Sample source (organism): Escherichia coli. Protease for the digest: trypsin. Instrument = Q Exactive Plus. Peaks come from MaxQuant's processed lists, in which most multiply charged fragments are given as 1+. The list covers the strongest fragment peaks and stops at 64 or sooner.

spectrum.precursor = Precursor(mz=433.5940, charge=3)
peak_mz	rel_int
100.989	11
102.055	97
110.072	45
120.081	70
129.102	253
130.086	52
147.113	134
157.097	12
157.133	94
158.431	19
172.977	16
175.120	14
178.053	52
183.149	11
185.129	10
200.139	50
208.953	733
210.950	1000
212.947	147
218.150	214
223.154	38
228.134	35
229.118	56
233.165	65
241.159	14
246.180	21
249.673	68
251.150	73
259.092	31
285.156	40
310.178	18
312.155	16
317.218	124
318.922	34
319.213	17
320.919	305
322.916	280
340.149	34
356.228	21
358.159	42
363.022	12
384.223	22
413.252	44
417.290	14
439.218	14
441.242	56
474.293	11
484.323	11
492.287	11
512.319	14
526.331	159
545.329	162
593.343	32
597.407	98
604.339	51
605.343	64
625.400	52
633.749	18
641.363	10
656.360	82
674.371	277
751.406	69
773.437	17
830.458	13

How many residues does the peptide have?
The peptide has 12 residues.

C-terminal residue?
Lysine, symbol K.

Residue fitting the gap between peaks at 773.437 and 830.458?
The distance between the peaks is 57.021, which fits the residue mass of glycine (G), 57.021.

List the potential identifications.
LKNLGVEEVVAK 0.99

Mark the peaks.
147.11 y1; 218.15 y2; 317.22 y3; 545.33 y5; 674.37 y6; 773.44 y7; 830.46 y8; 593.34 y11 2+; 356.23 b3; 526.33 b5; 625.40 b6; 129.10 y1-H2O; 130.09 y1-NH3; 200.14 y2-H2O; 656.36 y6-H2O; 597.41 a6; 285.16 internal NLG; 340.15 internal VEE-H2O; 358.16 internal VEE; 384.22 internal NLGV; 413.25 internal KNLG; 102.06 Imm-E

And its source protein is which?
Putative monooxygenase YdhR (ydhR, P0ACX3), residues 73 to 84.

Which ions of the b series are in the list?
b3, b5 and b6.

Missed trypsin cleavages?
The number of missed sites is 1: after K2.

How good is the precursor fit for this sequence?
Using the theoretical m/z of 433.5941, one obtains an error of -0.3 ppm.